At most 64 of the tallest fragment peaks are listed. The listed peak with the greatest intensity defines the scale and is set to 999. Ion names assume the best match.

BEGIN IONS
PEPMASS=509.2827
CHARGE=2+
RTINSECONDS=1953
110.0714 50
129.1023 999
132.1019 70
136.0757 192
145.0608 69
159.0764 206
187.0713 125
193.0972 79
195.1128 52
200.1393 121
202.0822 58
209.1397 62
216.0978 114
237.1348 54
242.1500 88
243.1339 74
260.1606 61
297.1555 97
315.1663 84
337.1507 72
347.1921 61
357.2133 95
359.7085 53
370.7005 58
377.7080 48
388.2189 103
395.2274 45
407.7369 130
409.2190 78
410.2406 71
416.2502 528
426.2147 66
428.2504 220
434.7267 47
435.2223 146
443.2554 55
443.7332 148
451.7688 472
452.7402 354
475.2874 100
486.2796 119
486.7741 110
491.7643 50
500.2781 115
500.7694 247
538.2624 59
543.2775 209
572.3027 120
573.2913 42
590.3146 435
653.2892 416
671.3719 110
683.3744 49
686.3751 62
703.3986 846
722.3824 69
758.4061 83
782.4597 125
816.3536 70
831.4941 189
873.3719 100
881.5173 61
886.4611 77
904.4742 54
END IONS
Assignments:
y1	132.10
y2	260.16
y3	347.19
y4	475.29
y5	590.31
y6	703.40
y7	831.49
y7++	416.25
y8++	451.77
b2	187.07
b3	315.17
b4	428.25
b5	543.28
b6	671.37
b7	758.41
b8	886.46
b8++	443.73
y2-H2O	242.15
y2-NH3	243.13
y5-H2O	572.30
y5-NH3	573.29
y6-NH3	686.38
y7-NH3++	407.74
y8-NH3++	443.26
b3-H2O	297.16
b4-H2O	410.24
b7-H2O++	370.70
b8-H2O++	434.73
b8-NH3++	435.22
a2	159.08
prec-H2O++	500.28
prec-NH3++	500.77
int. AK	200.14
int. SQ	216.10
int. KLD	357.21
Best candidate: DAKLDKSQI
Probability correct: 99%
Molecular formula: C43H76N12O16 | Theoretical neutral mass: 1016.5502 Da | Precursor error: +0.6 ppm | Backbone bonds with an ion: 8 of 8 | From protein: Heat shock cognate 71 kDa protein (HSPA8, P11142) | Organism: Homo sapiens | Measured neutral mass: 1016.551 Da | Stretches of unproven order: none

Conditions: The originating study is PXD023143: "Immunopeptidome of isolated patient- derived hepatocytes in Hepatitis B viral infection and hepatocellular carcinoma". organism=Homo sapiens. Recorded for this sample: extract: HLA-I bound peptides (immunoprecipitation). No enzymatic digestion preceded the measurement of these peptides. Instrument: Orbitrap Fusion Lumos; fragmentation: HCD.